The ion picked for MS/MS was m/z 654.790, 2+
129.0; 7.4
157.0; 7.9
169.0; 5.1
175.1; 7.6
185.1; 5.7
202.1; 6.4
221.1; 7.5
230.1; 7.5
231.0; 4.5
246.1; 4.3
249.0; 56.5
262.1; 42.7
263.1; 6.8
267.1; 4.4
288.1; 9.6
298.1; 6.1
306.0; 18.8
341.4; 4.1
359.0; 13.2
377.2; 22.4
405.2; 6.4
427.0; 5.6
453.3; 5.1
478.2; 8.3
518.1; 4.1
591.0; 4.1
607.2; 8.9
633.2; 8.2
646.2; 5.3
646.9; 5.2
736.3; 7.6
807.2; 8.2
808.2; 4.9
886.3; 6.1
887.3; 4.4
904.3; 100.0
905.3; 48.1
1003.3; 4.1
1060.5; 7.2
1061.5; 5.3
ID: M(+15.99)TGVPAEETDSR [firm]
Modifications: oxidation on M1; Formula: C51H85N15O23S; Calculated mass: 1307.5663 Da; Intensity explained: 79%; Bonds covered: 10 of 11; Protein: Oxidation resistance protein 1 (Oxr1, Q4V8B0); Location: 297-308; Protein's organism: Rattus norvegicus
Assignments: 157.0 y1-H2O, 175.1 y1, 221.1 a2, 249.0 b2, 262.1 y2, 288.1 b3-H2O, 306.0 b3, 359.0 y3-H2O, 377.2 y3, 405.2 b4, 478.2 y4, 607.2 y5, 736.3 y6, 807.2 y7, 808.2 y7 iso1, 886.3 y8-H2O, 904.3 y8, 905.3 y8 iso1, 1003.3 y9, 1060.5 y10, 1061.5 y10 iso1

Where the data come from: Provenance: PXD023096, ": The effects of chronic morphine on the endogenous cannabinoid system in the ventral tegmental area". Organism: Rattus norvegicus. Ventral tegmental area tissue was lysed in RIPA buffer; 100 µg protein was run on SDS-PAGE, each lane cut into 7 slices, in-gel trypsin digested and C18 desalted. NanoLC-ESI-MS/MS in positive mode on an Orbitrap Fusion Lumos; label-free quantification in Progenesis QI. Sample details: strain: Sprague Dawley; material: ventral tegmental area tissue; extract: RIPA lysate, SDS-PAGE in-gel trypsin digest. The mass spectrometer used for acquisition was Orbitrap Fusion Lumos. MS2 resolution: low (0.5 m/z tolerance).